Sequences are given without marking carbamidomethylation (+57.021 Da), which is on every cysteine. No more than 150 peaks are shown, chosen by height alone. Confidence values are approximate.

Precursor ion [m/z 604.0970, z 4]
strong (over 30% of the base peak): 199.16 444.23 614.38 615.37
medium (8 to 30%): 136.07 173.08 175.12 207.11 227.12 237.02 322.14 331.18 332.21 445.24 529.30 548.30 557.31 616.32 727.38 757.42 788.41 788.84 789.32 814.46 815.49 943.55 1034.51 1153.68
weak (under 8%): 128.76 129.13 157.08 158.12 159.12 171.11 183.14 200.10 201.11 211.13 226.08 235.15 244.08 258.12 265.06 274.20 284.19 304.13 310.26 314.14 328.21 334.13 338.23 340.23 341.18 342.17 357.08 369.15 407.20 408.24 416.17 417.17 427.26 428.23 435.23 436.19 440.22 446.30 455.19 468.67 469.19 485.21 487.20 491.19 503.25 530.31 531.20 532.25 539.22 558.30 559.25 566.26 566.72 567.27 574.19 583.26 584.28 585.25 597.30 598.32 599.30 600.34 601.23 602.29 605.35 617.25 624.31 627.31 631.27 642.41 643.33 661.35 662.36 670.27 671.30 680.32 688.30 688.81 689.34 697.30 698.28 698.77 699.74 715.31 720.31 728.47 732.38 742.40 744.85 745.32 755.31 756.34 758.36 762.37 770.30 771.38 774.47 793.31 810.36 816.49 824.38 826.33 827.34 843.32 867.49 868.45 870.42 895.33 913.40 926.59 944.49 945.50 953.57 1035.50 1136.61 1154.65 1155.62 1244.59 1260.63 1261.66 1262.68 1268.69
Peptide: LITYGLLAGDKDPIESIGLIGVR (prob. 0.99)
Modified residues: none; Elemental formula: C110H185N27O33; Calculated mass: 2412.3628 Da; Mass error: -1.6 ppm; Share of listed intensity explained: 43%; Bonds covered: 18 of 22; Order not shown by the fragments: A8-K11
What each peak is:
| m/z | ion |
|---|---|
| 136.07 | imm. Y |
| 175.12 | y_1 |
| 199.16 | a_2 |
| 227.12 | b_2 |
| 274.20 | y_2 |
| 328.21 | b_3 |
| 331.18 | y_3 |
| 444.23 | y_4 |
| 445.24 | y_4 isotope |
| 491.19 | b_4 |
| 529.30 | y_10 2+ |
| 548.30 | b_5 |
| 557.31 | y_5 |
| 558.30 | y_5 isotope |
| 614.38 | y_6 |
| 615.37 | y_6 isotope |
| 661.35 | b_6 |
| 727.38 | y_7 |
| 757.42 | b_7-NH3 |
| 758.36 | b_7-NH3 isotope |
| 774.47 | b_7 |
| 814.46 | y_8 |
| 815.49 | y_8 isotope |
| 943.55 | y_9 |
| 944.49 | y_9 isotope |
| 1034.51 | y_20-H2O 2+ |
| 1153.68 | y_11 |
| 1154.65 | y_11 isotope |
| 1260.63 | b_12 |
| 1261.66 | b_12 isotope |
| 1268.69 | y_12 |

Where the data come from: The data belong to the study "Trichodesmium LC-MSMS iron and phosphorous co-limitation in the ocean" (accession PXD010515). The sample comes from Trichodesmium erythraeum IMS101. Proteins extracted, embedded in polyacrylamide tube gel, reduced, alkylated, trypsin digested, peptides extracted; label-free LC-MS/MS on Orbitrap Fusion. Digestion enzyme: trypsin. Acquisition was done on Orbitrap Fusion. Fragments were measured at unit resolution, so match them within 0.5 m/z.